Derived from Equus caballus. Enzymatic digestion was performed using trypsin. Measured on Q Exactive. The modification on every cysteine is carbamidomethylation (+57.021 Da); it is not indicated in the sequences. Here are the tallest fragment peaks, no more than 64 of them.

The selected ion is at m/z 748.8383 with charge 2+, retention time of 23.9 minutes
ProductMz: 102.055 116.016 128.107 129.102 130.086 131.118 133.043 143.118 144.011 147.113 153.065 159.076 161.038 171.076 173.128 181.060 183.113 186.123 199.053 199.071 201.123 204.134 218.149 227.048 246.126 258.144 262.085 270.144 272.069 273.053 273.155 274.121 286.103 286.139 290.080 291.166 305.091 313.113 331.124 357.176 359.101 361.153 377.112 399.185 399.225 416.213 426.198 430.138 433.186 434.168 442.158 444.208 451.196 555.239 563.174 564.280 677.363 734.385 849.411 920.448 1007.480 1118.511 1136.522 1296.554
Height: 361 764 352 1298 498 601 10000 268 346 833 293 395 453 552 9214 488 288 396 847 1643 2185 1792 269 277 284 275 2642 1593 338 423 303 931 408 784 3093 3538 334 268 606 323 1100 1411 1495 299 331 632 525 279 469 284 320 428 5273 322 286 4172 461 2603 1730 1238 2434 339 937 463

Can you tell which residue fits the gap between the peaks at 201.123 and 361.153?
Observed difference: 160.030. Matching residue: cysteine (C) with carbamidomethylation. Residue mass: 160.031.

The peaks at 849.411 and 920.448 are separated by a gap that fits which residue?
Gap of 71.037 observed, consistent with residue mass 71.037 for alanine (A).

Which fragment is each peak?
[(102.06, "E immonium"), (129.10, "y1-H2O"), (130.09, "y1-NH3"), (133.04, "C(cam) immonium"), (147.11, "y1"), (159.08, "int(SA)"), (173.13, "a2"), (183.11, "b2-H2O"), (186.12, "y2-H2O"), (201.12, "b2"), (204.13, "y2"), (246.13, "int(LC-CO)"), (262.09, "int(CE-CO)"), (272.07, "int(CE-H2O)"), (273.16, "y3-H2O"), (274.12, "int(LC)"), (286.14, "int(DGI)"), (290.08, "int(CE)"), (291.17, "y3"), (305.09, "int(CSG)"), (331.12, "int(SADG)"), (357.18, "int(ADGI)"), (359.10, "int(CES-H2O)"), (361.15, "b3"), (377.11, "int(CES)"), (399.23, "int(DGIL)"), (433.19, "y4-H2O"), (434.17, "y4-NH3"), (451.20, "y4"), (564.28, "y5"), (677.36, "y6"), (734.39, "y7"), (849.41, "y8"), (920.45, "y9"), (1007.48, "y10"), (1118.51, "y11-H2O"), (1136.52, "y11"), (1296.55, "y12")]

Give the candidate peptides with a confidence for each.
SLCESADGILCSGK (confidence 0.99)

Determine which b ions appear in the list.
b2 and b3.

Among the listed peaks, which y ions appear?
y1, y2, y3, y4, y5, y6, y7, y8, y9, y10, y11 and y12.

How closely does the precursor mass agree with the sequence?
Computed m/z 748.8396, giving -1.8 ppm error.